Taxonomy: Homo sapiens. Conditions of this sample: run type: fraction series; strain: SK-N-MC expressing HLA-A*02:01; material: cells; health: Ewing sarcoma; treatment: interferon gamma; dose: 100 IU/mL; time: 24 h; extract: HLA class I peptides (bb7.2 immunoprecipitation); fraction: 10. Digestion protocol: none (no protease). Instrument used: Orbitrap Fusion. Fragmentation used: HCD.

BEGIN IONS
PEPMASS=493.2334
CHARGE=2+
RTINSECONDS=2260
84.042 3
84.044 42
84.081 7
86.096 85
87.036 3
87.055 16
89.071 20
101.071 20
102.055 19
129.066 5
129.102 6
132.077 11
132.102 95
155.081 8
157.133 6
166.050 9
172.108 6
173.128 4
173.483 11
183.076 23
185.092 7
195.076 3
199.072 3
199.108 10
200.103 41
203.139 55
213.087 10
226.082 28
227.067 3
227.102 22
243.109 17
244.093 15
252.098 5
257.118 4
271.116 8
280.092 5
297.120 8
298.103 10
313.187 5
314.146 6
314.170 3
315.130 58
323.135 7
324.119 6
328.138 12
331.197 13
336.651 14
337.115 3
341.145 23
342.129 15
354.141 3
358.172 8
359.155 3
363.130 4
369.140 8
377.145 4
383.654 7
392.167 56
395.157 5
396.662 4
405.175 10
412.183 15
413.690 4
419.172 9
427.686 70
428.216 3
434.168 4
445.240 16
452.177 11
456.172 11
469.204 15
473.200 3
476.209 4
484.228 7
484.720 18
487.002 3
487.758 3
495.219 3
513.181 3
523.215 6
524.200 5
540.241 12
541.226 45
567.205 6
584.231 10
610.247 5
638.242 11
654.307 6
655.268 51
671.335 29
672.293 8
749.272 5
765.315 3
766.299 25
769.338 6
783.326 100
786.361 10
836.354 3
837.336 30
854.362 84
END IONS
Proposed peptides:
- AQDPENQAL: 99%
Modified residues: none; Elemental formula: C40H64N12O17; Theoretical neutral mass: 984.4512 Da; Mass error: +1.0 ppm; Share of listed intensity explained: 72%; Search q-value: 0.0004; Protein match: Ribonuclease P protein subunit p21 (RPP21, Q9H633); Residues: 26-34; Protein's organism: Homo sapiens; Measured neutral mass: 984.452 Da; Stretches of unproven order: A1-Q2
Interpreted peaks: 783.326 is b7; 132.102 is y1; 86.096 is immonium L/I; 854.362 is b8; 315.130 is b3; 203.139 is y2; 655.268 is b6; 541.226 is b5; 84.044 is immonium E-H2O; 200.103 is b2; 837.336 is b8-NH3; 671.335 is y6; 766.299 is b7-NH3; 183.076 is b2-NH3; 341.145 is QDP internal; 227.102 is PE internal; 101.071 is immonium Q; 102.055 is immonium E; 484.720 is parent-NH3++; 243.109 is NQ internal; 445.240 is y4; 87.055 is immonium N; 412.183 is b4; 342.129 is DPE internal; 469.204 is PENQ internal; 244.093 is QD internal; 331.197 is y3; 540.241 is PENQA internal; 456.172 is DPEN internal; 638.242 is b6-NH3; 213.087 is DP internal; 298.103 is b3-NH3; 786.361 is y7; 199.108 is PE-CO internal; 297.120 is b3-H2O; 484.228 is parent-H2O++; 185.092 is DP-CO internal; 654.307 is y6-NH3; 769.338 is y7-NH3; 324.119 is DPE-H2O internal; 172.108 is a2; 523.215 is b5-H2O; 314.146 is NQA internal; 524.200 is b5-NH3; 395.157 is b4-NH3; 313.187 is y3-H2O; 314.170 is y3-NH3; 836.354 is b8-H2O; 765.315 is b7-H2O; 428.216 is y4-NH3